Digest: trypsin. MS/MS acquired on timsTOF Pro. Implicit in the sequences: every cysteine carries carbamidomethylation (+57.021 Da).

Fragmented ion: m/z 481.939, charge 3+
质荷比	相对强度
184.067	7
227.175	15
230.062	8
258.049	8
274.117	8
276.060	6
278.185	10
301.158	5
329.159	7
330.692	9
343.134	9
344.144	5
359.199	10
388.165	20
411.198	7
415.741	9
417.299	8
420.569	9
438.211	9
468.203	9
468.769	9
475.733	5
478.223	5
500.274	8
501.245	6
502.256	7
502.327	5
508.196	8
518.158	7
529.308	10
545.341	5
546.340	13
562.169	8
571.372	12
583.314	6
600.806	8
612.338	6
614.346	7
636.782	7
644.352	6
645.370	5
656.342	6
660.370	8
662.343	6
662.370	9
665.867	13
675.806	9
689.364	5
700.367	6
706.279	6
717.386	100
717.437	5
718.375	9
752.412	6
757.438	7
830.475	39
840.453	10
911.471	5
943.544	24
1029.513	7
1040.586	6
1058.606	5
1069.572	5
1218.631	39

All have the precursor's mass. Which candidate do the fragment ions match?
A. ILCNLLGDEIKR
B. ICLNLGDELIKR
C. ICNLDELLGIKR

A: ILCNLLGDEIKR. Matched b and y ions: 12 for A, 7 for B and 5 for C.

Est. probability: 0.99
Explained peaks: [(227.175, "b2"), (330.692, "y5^2"), (359.199, "y6^2"), (388.165, "LCN internal"), (415.741, "y7^2"), (501.245, "b4"), (529.308, "y9^2"), (545.341, "y4"), (600.806, "y10-17^2"), (660.370, "y5"), (665.867, "y11^2"), (700.367, "y6-17"), (717.386, "y6"), (830.475, "y7"), (943.544, "y8"), (1040.586, "y9-17")]